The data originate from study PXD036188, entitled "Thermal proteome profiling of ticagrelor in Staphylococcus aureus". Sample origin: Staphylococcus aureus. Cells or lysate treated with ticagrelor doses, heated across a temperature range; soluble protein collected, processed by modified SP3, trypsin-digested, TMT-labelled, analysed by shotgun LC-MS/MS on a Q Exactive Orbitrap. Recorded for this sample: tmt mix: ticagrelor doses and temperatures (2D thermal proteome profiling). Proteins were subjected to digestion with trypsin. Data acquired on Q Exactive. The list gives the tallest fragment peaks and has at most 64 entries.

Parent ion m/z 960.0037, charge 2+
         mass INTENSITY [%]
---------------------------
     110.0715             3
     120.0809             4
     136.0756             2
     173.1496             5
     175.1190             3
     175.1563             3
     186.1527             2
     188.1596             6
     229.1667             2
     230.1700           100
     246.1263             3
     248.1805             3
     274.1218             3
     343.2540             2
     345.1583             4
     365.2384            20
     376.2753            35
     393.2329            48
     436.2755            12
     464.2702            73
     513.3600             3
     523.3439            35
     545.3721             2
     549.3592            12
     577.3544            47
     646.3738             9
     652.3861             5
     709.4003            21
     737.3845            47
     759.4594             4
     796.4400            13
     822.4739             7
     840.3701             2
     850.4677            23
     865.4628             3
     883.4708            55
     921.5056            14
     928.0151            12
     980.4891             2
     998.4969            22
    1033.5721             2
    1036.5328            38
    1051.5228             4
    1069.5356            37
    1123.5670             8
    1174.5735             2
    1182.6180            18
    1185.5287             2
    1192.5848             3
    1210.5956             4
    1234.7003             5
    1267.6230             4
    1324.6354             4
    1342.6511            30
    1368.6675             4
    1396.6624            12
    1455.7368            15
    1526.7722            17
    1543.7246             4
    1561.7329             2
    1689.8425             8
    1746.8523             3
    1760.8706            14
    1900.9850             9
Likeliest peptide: [TMT6plex]-YAIC[Carbamidomethyl]IADSSGEFK[TMT6plex]
Confidence in the match: high
Mods: a TMT 6/10/11-plex tag on the N-terminus, carbamidomethylation on C4 and a TMT 6/10/11-plex tag on K13 | Chemical formula: C80[13C]8H137N17[15N]2O26S | Calculated mass: 1917.9912 Da | Precursor error: +0.9 ppm | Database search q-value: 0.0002 | Order not shown by the fragments: none
Labelled peaks:
y1+ 376.28
y2+ 523.34
y3+ 652.39
y5+ 796.44
y6+ 883.47
y7+ 998.50
y8+ 1069.54
y9+ 1182.62
y10+ 1342.65
y11+ 1455.74
y12+ 1526.77
b1+ 393.23
b2+ 464.27
b3+ 577.35
b4+ 737.38
b5+ 850.47
b6+ 921.51
b7+ 1036.53
b8+ 1123.57
b9+ 1210.60
b10+ 1267.62
b11+ 1396.66
b12+ 1543.72
y6-H2O+ 865.46
y7-H2O+ 980.49
y8-H2O+ 1051.52
y10-H2O+ 1324.64
b9-H2O+ 1192.58
a1+ 365.24
a2+ 436.28
a3+ 549.36
a5+ 822.47
a11+ 1368.67
int. IC[Carbamidomethyl]-CO 246.13
int. IC[Carbamidomethyl] 274.12
int. AIC[Carbamidomethyl] 345.16
imm(F) 120.08
imm(Y) 136.08
whole tag 230.17